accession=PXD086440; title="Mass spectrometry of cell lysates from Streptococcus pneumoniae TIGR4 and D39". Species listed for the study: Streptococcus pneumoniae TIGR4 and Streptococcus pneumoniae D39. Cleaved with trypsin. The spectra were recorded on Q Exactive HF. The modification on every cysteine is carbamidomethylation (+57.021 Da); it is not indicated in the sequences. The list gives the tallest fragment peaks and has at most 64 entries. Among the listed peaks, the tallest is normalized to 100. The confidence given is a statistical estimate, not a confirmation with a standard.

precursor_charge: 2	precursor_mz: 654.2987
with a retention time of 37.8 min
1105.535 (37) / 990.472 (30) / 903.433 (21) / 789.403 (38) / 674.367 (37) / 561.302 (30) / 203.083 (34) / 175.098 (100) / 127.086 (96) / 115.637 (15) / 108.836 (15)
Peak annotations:
561.302 → y4
789.403 → y6 +DI
990.472 → y8 +SN
203.083 → b2 +AM
First choice: AMDSNDIEKER
Confidence: 0.90
Mods: none
Molecular formula: C51H86N16O22S
Bonds covered: 4 of 10
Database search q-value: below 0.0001
Protein match: Large ribosomal subunit assembly factor BipA (bipA, A0A0H2ZQ39)
Organism: Streptococcus pneumoniae
Observed mass: 1306.583 Da
Residues whose order the peaks leave open: A1-M2, S4-N5, D6-I7, E8-R11